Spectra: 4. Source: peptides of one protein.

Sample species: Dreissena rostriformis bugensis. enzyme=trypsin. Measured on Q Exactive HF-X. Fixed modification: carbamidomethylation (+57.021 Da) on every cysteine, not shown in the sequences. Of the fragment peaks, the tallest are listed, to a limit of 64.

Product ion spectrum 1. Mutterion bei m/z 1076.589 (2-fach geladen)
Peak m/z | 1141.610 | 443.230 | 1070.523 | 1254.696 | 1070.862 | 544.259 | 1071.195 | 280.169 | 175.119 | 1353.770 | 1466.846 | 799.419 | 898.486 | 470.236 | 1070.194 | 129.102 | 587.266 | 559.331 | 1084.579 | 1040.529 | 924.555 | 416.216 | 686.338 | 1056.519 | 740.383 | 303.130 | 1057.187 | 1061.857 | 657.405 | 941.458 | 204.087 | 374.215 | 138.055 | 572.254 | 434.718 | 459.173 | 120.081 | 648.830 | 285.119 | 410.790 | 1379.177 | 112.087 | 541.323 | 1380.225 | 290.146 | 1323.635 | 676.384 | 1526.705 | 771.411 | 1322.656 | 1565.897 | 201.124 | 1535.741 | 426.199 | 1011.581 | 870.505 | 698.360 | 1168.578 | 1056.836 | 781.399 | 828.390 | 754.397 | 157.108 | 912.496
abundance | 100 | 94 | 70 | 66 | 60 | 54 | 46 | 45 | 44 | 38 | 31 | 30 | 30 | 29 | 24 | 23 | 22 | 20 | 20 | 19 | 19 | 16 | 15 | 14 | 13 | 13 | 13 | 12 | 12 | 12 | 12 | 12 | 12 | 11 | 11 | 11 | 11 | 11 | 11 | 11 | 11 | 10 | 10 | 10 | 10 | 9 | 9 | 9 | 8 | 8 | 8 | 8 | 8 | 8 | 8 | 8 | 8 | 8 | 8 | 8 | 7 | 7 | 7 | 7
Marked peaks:
112.087: imm R-17
157.108: y1-18
175.119: y1
374.215: y3
459.173: internal-DEDV
587.266: b5
657.405: y6
686.338: b6
781.399: b7-18
799.419: b7
898.486: b8
924.555: y9
1011.581: b9
1084.579: y10
1141.610: y11
1254.696: y12
1353.770: y13
1466.846: y14
1565.897: y15
Likeliest peptide: VKDEDVLVIGCGPIGLLAQR 99%

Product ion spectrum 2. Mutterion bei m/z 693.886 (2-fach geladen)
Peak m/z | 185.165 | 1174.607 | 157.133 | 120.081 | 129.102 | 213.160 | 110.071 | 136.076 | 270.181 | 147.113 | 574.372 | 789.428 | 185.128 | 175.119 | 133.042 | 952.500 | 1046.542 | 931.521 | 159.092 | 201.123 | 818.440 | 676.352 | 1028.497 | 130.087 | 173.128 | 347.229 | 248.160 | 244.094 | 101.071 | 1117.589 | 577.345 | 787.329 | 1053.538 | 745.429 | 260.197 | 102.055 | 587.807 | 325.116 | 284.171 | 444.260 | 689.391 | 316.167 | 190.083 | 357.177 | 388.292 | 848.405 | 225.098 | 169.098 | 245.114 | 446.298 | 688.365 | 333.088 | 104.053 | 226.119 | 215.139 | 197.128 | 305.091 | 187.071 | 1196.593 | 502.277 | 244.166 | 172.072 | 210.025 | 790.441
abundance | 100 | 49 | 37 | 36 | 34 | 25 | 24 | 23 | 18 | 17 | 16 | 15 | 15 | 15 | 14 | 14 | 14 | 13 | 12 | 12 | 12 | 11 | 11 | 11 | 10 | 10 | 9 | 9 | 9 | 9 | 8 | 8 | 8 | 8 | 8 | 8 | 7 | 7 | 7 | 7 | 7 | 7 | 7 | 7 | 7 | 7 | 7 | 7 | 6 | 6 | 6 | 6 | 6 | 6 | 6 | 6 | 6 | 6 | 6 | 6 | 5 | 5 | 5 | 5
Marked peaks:
102.055: imm E
129.102: y1-18
130.087: y1-17
147.113: y1
159.092: imm W
185.165: a2
213.160: b2
244.094: internal-GAD
260.197: y2
270.181: b3
357.177: internal-IGAD
388.292: y3
574.372: y4
587.807: y10^2+
689.391: y5
818.440: y6
931.521: y7
1046.542: y8
1117.589: y9
1174.607: y10
Likeliest peptide: VIGADIEDWKLK 99%

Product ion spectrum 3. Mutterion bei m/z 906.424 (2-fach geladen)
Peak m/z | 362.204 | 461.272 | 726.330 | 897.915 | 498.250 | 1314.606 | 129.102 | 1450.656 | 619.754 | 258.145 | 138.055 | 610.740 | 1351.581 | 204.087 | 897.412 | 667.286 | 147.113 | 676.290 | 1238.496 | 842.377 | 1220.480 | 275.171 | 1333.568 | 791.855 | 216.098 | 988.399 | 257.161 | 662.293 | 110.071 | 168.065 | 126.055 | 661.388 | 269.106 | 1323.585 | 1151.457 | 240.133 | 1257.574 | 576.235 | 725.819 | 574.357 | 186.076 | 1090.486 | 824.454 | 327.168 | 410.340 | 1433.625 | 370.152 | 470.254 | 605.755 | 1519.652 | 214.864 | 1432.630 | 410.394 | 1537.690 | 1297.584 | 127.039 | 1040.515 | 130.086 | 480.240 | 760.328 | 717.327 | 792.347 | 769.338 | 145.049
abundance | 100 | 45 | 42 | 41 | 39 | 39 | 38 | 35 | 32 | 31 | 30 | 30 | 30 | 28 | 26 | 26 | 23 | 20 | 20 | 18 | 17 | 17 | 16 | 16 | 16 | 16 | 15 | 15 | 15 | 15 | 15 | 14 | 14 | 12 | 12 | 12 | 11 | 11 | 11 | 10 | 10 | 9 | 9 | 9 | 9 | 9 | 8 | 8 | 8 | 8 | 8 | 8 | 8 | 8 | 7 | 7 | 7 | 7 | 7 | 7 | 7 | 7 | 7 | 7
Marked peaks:
110.071: imm H
129.102: y1-18
130.086: y1-17
147.113: y1
216.098: internal-SQ
257.161: y2-18
258.145: y2-17
269.106: internal-MH
275.171: y2
362.204: y3
370.152: internal-TMH
461.272: y4
470.254: a4
480.240: b4-18
498.250: b4
574.357: y5
576.235: b10^2+
610.740: b11-18^2+
619.754: b11^2+
661.388: y6
667.286: b12-18^2+
676.290: b12^2+
725.819: b13^2+
726.330: y13^2+
769.338: b14^2+
791.855: y14^2+
824.454: y7
842.377: y15^2+
897.412: p-18^2+
897.915: p-17^2+
988.399: b9
1151.457: b10
1220.480: b11-18
1238.496: b11
1257.574: y11
1297.584: y12-17
1314.606: y12
1323.585: a12
1333.568: b12-18
1351.581: b12
1432.630: b13-18
1433.625: b13-17
1450.656: b13
1537.690: b14
Likeliest peptide: KTMHGGCSEYSIVSQK 99%

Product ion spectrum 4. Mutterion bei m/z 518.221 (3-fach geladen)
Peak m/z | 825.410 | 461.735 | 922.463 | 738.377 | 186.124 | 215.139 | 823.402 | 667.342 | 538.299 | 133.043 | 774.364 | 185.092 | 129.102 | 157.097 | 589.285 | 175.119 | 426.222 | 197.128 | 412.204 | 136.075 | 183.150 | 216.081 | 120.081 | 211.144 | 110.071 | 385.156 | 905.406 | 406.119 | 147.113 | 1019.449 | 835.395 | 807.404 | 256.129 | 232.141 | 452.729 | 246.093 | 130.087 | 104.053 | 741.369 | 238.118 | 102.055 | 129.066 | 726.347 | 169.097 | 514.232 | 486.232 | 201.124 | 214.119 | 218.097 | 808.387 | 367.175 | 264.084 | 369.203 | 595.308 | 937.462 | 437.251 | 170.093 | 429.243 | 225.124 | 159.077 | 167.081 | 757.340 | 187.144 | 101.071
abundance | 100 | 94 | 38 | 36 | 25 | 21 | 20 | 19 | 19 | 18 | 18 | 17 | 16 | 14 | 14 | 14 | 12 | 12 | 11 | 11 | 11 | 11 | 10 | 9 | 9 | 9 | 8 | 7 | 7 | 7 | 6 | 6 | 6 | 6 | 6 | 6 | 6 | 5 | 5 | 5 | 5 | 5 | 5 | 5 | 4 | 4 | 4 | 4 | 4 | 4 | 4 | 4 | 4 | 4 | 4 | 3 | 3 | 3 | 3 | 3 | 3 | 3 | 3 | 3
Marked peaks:
101.071: imm Q
102.055: a1
104.053: imm M
110.071: imm H
133.043: imm C(cam)
136.075: imm Y
175.119: y1
215.139: a2
225.124: b2-18
232.141: y2
369.203: y3
385.156: b3-18
426.222: y4
589.285: y5
757.340: y7-17
774.364: y7
905.406: y8
1019.449: y9
Likeliest peptide: EICMNMGQYGHGR 99%

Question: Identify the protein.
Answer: Uncharacterized protein (DPMN_032298, A0A9D4M2L6, Dreissena polymorpha).

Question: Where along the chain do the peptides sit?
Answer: EICMNMGQYGHGR (116-128), KTMHGGCSEYSIVSQK (129-144), VKDEDVLVIGCGPIGLLAQR (176-195), VIGADIEDWKLK (205-216).

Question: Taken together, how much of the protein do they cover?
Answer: The coverage comes to 61 of 575 residues, or 11%.